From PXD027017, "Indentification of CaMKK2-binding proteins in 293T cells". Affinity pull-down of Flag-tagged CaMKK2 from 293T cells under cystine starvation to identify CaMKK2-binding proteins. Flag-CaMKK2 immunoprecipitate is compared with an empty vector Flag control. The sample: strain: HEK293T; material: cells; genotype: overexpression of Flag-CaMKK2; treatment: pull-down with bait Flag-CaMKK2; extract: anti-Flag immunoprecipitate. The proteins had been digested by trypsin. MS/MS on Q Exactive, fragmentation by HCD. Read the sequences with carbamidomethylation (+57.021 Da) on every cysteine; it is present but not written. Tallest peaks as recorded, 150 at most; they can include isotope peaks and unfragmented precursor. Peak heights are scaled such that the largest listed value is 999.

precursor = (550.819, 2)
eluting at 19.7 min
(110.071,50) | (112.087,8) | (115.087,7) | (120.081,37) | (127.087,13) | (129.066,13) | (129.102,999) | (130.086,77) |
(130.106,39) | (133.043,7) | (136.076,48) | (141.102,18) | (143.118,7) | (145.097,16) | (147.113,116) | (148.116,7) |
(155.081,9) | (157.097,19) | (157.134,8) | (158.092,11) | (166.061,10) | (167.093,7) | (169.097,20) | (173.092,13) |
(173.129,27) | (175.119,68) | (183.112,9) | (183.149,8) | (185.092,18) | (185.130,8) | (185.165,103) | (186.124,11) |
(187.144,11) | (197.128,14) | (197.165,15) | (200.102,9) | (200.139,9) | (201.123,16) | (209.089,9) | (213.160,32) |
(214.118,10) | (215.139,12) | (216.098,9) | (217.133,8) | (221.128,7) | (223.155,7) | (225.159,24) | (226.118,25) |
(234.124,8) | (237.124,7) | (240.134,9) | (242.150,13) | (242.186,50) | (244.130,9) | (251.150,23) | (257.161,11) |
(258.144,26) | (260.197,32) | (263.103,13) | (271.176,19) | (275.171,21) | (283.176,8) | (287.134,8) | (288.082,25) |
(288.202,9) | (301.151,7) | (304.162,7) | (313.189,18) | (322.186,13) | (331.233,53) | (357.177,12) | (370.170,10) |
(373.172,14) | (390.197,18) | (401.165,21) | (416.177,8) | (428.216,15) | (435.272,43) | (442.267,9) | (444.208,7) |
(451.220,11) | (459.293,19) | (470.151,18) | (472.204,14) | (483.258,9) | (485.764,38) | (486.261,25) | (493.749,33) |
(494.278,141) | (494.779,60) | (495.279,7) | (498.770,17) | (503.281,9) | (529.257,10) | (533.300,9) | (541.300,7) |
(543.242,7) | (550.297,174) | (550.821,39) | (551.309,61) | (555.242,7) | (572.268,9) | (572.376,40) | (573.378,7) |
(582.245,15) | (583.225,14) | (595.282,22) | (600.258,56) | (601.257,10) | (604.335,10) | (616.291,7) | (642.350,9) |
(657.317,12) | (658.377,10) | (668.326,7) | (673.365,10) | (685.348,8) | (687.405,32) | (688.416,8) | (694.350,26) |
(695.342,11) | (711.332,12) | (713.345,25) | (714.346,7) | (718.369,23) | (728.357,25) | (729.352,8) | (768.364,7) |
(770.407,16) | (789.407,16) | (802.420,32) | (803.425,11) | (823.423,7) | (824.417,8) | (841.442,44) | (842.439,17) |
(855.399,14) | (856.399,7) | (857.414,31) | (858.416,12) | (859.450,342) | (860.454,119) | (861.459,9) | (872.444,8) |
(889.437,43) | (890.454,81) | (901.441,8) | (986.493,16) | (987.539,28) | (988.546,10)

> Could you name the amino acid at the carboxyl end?
Lysine [K].

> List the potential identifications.
LKGDDLQAIK, probability 0.99

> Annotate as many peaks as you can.
147.113 is y1, 260.197 is y2, 331.233 is y3, 459.293 is y4, 572.376 is y5, 687.405 is y6, 802.420 is y7, 859.450 is y8, 987.539 is y9, 494.278 is y9(2+), 242.186 is b2, 529.257 is b5, 642.350 is b6, 770.407 is b7, 841.442 is b8, 129.102 is y1-18, 130.086 is y1-17, 442.267 is y4-17, 485.764 is y9-17(2+), 225.159 is b2-17, 823.423 is b8-18, 824.417 is b8-17, 550.821 is precursor(2+), 288.082 is internal GDD, 301.151 is internal KGD, 313.189 is internal LQA, 357.177 is internal DLQ, 401.165 is internal GDDL, 416.177 is internal KGDD, 428.216 is internal DLQA, 472.204 is internal DDLQ, 130.106 is y1-18 isotope, 148.116 is y1 isotope, 494.779 is y9(2+) isotope, 495.279 is y9(2+) 2nd isotope, 573.378 is y5 isotope, 803.425 is y7 isotope, 842.439 is b8 isotope, 860.454 is y8 isotope, 861.459 is y8 2nd isotope, 988.546 is y9 isotope
Likely also present: LVTANTIDQK, charge 2, m/z 551.81; its peaks: 213.160 is b2, 275.171 is y2, 390.197 is y3, 503.281 is y4, 718.369 is y6, 789.407 is y7, 890.454 is y8